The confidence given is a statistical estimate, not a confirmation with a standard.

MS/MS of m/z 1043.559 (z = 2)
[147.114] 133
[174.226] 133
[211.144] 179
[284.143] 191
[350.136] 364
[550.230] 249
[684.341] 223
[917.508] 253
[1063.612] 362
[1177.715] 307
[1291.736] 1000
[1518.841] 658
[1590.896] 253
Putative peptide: EGYFANIDINSLFDKVIK
Confidence: 0.90
Modified residues: none; Calculated mass: 2085.0783 Da; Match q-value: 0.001; Protein match: PH domain-containing protein DDB_G0275795 (DDB_G0275795, Q1ZXL0); Position in protein: 772-789; Measured neutral mass: 2085.103 Da
Identified fragments:
y1	147.114
y9	1063.612
y11	1291.736
y13	1518.841
b3	350.136
b5-H2O	550.230

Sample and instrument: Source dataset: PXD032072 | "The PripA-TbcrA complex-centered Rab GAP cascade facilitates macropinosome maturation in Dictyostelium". Source organism: Dictyostelium discoideum. The protease used was trypsin. Tandem mass spectra were obtained on Q Exactive by means of HCD fragmentation.